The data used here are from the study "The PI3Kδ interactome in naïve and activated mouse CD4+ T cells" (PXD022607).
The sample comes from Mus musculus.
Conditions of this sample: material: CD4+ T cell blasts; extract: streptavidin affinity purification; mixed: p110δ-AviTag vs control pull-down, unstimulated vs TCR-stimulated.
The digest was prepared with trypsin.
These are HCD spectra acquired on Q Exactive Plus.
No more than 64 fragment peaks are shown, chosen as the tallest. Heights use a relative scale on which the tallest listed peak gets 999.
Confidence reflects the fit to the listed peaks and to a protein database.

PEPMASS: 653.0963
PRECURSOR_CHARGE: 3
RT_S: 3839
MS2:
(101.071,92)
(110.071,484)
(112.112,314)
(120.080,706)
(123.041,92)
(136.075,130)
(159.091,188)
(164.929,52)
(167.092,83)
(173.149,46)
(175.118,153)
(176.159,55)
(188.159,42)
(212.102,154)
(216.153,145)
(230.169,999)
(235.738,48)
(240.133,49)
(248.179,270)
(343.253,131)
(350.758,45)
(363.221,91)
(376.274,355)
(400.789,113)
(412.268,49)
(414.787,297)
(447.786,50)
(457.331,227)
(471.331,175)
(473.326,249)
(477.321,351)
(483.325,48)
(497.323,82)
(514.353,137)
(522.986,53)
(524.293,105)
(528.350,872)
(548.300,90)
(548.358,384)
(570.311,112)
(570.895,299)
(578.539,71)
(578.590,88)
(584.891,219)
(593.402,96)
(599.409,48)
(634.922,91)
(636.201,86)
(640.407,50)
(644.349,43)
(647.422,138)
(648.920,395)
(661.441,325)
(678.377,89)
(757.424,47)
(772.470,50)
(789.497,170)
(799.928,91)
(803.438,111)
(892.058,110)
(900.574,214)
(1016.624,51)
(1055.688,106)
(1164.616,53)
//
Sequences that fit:
1) [+229.1629]-LK[+229.1629]QINIQLATK[+229.1629], secure
Modified residues: a TMT 6/10/11-plex tag on the N-terminus, a TMT 6/10/11-plex tag on K2 and a TMT 6/10/11-plex tag on K11 | Error: -1.7 ppm | Bonds covered: 10 of 10 | From protein: Voltage-gated hydrogen channel 1 (Hvcn1, Q3U2S8) | Location: 227-237 | Species: Mus musculus | Precursor neutral mass: 1956.267 Da | Residues the ladder does not order: none
Ion assignments:
- 101.071: Imm-Q
- 230.169: cleaved tag
- 343.253: b1
- 350.758: b2++
- 376.274: y1
- 414.787: b3++
- 471.331: b4++
- 477.321: y2
- 528.350: b5++
- 548.358: y3
- 584.891: b6++
- 599.409: internal K[+229.1629]QI
- 640.407: b7-NH3++
- 647.422: prec-NH3+++
- 648.920: b7++
- 661.441: y4
- 772.470: y5-NH3
- 789.497: y5
- 1016.624: y7
- 1055.688: b5